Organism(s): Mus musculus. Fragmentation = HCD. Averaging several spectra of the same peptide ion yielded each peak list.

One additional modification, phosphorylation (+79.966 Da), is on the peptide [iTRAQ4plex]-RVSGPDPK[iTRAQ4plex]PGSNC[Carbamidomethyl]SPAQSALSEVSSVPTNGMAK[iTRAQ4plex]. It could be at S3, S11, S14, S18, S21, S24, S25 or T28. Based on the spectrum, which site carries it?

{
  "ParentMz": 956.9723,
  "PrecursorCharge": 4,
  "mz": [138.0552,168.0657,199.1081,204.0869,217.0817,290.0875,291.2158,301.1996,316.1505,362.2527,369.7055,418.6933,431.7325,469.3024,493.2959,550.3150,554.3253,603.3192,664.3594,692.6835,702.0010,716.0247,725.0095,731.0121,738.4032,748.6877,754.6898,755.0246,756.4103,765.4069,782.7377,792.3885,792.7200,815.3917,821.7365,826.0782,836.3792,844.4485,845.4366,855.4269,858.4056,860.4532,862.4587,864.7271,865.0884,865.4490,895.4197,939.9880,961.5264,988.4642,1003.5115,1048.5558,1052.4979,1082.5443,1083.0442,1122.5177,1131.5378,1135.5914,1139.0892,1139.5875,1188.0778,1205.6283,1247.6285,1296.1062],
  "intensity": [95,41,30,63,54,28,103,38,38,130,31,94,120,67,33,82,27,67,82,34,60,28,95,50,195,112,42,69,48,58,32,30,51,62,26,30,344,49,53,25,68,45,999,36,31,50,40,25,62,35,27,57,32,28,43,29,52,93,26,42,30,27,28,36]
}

Supporting ion data: b6^2 at 418.6933, b8^2 at 603.3192 and b6 at 836.3792. Fit: S3, not S11. S3, not S14, is consistent with b6^2 at 418.6933, b8^2 at 603.3192 and b6 at 836.3792. b6^2 at 418.6933, b8^2 at 603.3192 and b6 at 836.3792 can be matched with the modification on S3, but not with it on S18. The modified site is S3, giving [iTRAQ4plex]-RVS[Phospho]GPDPK[iTRAQ4plex]PGSNC[Carbamidomethyl]SPAQSALSEVSSVPTNGMAK[iTRAQ4plex].

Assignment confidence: almost certain
Peak identities:
* 291.2158 = y1
* 362.2527 = y2
* 493.2959 = y3
* 550.3150 = y4
* 664.3594 = y5
* 765.4069 = y6
* 862.4587 = y7
* 431.7325 = y7^2
* 961.5264 = y8
* 1048.5558 = y9
* 1135.5914 = y10
* 836.3792 = b6
* 418.6933 = b6^2
* 1205.6283 = b8
* 603.3192 = b8^2
* 988.4642 = b16^2
* 1052.4979 = b17^2
* 702.0010 = b17^3
* 731.0121 = b18^3
* 1131.5378 = b19^2
* 754.6898 = b19^3
* 1188.0778 = b20^2
* 792.3885 = b20^3
* 1296.1062 = b22^2
* 844.4485 = y7-H2O
* 845.4366 = y7-NH3
* 469.3024 = b3-H3PO4
* 738.4032 = b6-H3PO4
* 369.7055 = b6-H3PO4^2
* 554.3253 = b8-H3PO4^2
* 895.4197 = b14-H2O^2
* 1003.5115 = b17-H3PO4^2
* 1082.5443 = b19-H3PO4^2
* 1139.0892 = b20-H3PO4^2
* 199.1081 = internal-PT
* 217.0817 = internal-SE
* 316.1505 = internal-SEV
* 755.0246 = b19^3 13C
* 792.7200 = b20^3 13C
* 1083.0442 = b19-H3PO4^2 13C
* 1139.5875 = b20-H3PO4^2 13C